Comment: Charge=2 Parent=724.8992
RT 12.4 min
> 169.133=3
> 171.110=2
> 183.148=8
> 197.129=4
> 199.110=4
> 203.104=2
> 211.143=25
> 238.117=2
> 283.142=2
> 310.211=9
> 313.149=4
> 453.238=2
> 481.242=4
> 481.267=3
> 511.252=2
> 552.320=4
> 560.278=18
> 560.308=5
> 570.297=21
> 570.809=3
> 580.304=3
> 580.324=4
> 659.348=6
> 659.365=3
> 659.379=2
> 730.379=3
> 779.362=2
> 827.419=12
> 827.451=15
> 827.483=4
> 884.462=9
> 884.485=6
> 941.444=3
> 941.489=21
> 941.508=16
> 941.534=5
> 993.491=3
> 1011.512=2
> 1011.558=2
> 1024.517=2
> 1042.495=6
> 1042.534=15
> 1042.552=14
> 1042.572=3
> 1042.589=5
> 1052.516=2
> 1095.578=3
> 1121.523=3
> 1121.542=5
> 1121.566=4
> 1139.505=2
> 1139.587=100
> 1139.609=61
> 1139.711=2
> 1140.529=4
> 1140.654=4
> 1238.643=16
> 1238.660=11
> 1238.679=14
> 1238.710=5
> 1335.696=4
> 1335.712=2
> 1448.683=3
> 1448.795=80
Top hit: LPVPTGGPAVGAREQ, 99%
Matched intensity: 61%
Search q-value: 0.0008
Measured neutral mass: 1447.784 Da
Labelled peaks:
y5: 560.278
y6: 659.348
y7: 730.379
y8: 827.451
y9: 884.462
y10: 941.489
y11: 1042.534
y12: 1139.587
y12^2: 570.297
y13: 1238.643
y14: 1335.696
b2: 211.143
b3: 310.211
y11-18: 1024.517
y12-18: 1121.566
a2: 183.148
p: 1448.795
internal PV-28: 169.133
internal PV: 197.129
internal PT: 199.110
internal GGPA: 283.142
internal PTGG: 313.149
internal PTGGPA: 481.242

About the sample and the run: Sample species: Homo sapiens. Conditions of this sample: run type: fraction series; strain: IHW09090; material: HLA-homozygous B lymphoblastoid cells; medium: RPMI with 15% fetal bovine serum and sodium pyruvate; extract: HLA-DQ-bound peptides (SPVL3 antibody affinity eluate); fraction: RP-HPLC fraction 18. A protease was not used on the sample before the peptides were measured. Run on TripleTOF 5600.